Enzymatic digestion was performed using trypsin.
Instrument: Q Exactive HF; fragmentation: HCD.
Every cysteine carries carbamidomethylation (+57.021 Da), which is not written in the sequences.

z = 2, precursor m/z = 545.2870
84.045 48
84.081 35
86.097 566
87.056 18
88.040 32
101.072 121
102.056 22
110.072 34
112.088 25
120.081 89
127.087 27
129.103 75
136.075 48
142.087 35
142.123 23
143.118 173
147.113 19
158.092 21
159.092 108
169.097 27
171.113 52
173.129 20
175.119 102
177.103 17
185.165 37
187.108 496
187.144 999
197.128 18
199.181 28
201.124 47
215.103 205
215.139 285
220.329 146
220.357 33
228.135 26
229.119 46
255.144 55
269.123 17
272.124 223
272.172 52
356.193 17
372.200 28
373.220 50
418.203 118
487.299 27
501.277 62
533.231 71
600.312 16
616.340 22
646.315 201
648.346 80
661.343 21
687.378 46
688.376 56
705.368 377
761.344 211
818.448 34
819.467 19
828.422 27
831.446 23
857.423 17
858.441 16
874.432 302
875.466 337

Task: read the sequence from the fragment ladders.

Precursor record: m/z 545.2870 | charge 2+ | neutral mass 1088.559 Da.

We read the y series from the C-terminus, starting from water plus a proton (19.018):
y1 175.119: +156.101 = R
y2 272.172: +97.053 = P
y3 373.220: +101.048 = T
y4 501.277: +128.057 = Q
y5 648.346: +147.069 = F
y6 705.368: +57.022 = G
y7 818.448: +113.080 = L/I
y8 875.466: +57.018 = G
Remainder from the last y ion to MH+: 214.10 = possibly D + V

b series from the N-terminal end, starting value H+ (1.007):
b2 215.103: +214.096 = possibly D + V
b3 272.124: +57.021 = G

Partial sequence: [214.096]GLGFQTPR. Read L as L or I.

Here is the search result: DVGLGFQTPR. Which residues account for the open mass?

The gap of 214.096 is DV, calculated 214.095.
Calculated mass 1088.561 Da; observed 1088.559 Da.

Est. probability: 0.99
Peak assignments: immonium Q-NH3 (84.045) | immonium L/I (86.097) | a1 (88.040) | immonium Q (101.072) | immonium R-NH3 (112.088) | immonium F (120.081) | internal GL-CO (143.118) | y1-NH3 (158.092) | internal GL (171.113) | y1 (175.119) | a2 (187.108) | b2 (215.103) | internal GLG (228.135) | y2-NH3 (255.144) | b3 (272.124) | y2 (272.172) | y3-NH3 (356.193) | y3 (373.220) | y4 (501.277) | y5 (648.346) | y6 (705.368) | y7 (818.448) | y8-NH3 (858.441) | y8 (875.466)